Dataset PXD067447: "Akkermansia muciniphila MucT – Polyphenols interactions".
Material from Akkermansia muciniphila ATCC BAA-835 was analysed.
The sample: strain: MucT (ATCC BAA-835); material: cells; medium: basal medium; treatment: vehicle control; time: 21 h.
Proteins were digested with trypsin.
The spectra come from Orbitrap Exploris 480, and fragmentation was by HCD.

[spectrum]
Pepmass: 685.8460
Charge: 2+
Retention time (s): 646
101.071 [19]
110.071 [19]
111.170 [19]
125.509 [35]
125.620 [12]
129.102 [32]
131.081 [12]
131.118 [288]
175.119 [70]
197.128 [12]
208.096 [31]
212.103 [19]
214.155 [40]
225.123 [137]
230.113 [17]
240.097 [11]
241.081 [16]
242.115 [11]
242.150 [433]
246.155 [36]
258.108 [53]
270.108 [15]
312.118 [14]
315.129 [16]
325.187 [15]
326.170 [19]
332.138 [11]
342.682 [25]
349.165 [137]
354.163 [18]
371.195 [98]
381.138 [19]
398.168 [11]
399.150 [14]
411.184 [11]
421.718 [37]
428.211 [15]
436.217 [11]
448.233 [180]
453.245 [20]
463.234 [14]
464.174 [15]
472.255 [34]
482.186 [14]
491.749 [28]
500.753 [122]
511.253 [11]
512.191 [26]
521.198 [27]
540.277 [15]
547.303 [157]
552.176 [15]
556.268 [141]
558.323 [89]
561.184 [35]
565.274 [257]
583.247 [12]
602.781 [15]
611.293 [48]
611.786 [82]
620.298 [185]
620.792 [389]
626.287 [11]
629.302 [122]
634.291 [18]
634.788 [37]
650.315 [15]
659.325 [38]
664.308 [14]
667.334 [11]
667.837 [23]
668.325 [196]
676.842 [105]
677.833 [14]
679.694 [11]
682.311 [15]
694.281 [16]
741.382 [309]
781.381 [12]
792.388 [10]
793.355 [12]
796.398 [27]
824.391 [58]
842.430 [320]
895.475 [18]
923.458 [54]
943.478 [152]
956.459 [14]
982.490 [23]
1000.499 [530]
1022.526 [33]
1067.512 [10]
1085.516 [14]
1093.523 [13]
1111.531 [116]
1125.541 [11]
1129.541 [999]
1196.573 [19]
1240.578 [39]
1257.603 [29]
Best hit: LQEGTTGHVVCAR
Estimated confidence: almost certain
Mods: none | Error: +0.2 ppm | From protein: Uncharacterized protein (Amuc_1086, B2UR27) | Species: Akkermansia muciniphila | Order not shown by the fragments: none
Labelled peaks:
1129.541,y11
1000.499,y10
242.150,b2
620.792,y12-NH3²⁺
842.430,y8
741.382,y7
565.274,y11²⁺
620.298,y12-H2O²⁺
448.233,y4
547.303,y5
943.478,y9
556.268,y11-H2O²⁺
349.165,y3
225.123,b2-NH3
500.753,y10²⁺
629.302,y12²⁺
1111.531,y11-H2O
676.842,precursor-H2O²⁺
371.195,b3
175.119,y1
824.391,b8
923.458,b9
258.108,internal QE
214.155,a2
1240.578,y12-NH3
421.718,y8²⁺
246.155,y2
1022.526,b10
1257.603,y12
491.749,y10-H2O²⁺
796.398,a8
342.682,y6²⁺
982.490,y10-H2O
101.071,immonium Q
1196.573,b12
110.071,immonium H
354.163,b3-NH3
230.113,internal QE-CO
315.129,internal QEG
428.211,b4
463.234,y9-H2O²⁺
411.184,b4-NH3
332.138,y3-NH3
511.253,b5-H2O
1125.541,b11
667.334,y6-NH3
240.097,internal QE-H2O